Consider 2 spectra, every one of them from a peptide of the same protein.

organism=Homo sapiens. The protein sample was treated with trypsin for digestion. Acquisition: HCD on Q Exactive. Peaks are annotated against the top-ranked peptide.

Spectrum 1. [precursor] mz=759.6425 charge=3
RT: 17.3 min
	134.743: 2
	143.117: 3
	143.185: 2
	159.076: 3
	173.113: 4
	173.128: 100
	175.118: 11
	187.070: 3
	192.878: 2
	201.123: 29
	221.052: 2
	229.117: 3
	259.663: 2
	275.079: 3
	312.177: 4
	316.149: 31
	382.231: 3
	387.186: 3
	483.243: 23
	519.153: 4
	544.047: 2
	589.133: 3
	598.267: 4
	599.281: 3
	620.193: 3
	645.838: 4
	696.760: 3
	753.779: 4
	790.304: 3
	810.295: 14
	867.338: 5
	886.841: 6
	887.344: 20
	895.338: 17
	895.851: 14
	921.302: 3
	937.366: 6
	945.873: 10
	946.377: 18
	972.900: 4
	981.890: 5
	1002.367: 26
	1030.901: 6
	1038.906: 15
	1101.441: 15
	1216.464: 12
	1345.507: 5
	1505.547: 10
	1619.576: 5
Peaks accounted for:
175.118,y1
312.177,y2
483.243,y4
598.267,y5
887.344,y7
1002.367,y8
1101.441,y9
1216.464,y10
1345.507,y11
1505.547,y12
1619.576,y13
810.295,y13²⁺
895.338,y15²⁺
945.873,y16²⁺
1038.906,y18²⁺
201.123,b2
316.149,b3
387.186,b4
886.841,y15-NH3²⁺
937.366,y16-NH3²⁺
173.128,a2
159.076,int TG
187.070,int DA
229.117,int LD
275.079,int NC(cam)
519.153,int NC(cam)ED
946.377,y16²⁺ iso1
ID: SLDATGLNC(cam)EDVDEC(cam)DGNHR
Probability correct: 0.99
Competing matches: none in contention

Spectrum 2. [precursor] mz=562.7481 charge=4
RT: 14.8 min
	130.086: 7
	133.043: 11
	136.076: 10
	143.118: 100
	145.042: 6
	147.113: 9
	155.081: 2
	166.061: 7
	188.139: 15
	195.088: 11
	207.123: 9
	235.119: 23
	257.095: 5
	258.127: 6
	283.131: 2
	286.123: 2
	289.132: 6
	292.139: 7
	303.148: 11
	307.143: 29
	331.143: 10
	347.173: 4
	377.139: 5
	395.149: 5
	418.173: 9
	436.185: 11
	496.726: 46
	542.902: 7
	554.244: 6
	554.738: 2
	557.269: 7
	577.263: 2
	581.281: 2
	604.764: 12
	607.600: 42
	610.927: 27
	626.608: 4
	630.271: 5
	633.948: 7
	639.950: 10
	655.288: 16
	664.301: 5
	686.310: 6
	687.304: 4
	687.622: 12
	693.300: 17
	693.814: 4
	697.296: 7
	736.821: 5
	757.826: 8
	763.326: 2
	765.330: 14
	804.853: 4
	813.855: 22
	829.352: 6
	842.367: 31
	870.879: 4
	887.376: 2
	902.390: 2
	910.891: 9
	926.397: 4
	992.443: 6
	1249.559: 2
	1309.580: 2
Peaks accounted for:
147.113,y1
307.143,y2
436.185,y3
664.301,y5
992.443,y8
496.726,y8²⁺
554.244,y9²⁺
604.764,y10²⁺
1309.580,y11
655.288,y11²⁺
736.821,y12²⁺
765.330,y13²⁺
813.855,y14²⁺
542.902,y14³⁺
842.367,y15²⁺
910.891,y16²⁺
607.600,y16³⁺
639.950,y17³⁺
693.300,y18³⁺
331.143,b2
283.131,b4²⁺
130.086,y1-NH3
289.132,y2-H2O
418.173,y3-H2O
804.853,y14-H2O²⁺
902.390,y16-NH3²⁺
143.118,a1
303.148,a2
155.081,int GP
195.088,int HG
207.123,int PH-CO
235.119,int PH
292.139,int PHG
395.149,int C(cam)PH
133.043,immonium C(cam)
136.076,immonium Y
ID: (cam)-IC(cam)PHGPGYTTDGRDIDEC(cam)K
Probability correct: 0.85
Competing matches: none in contention

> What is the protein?
Fibrillin-2 (FBN2, P35556).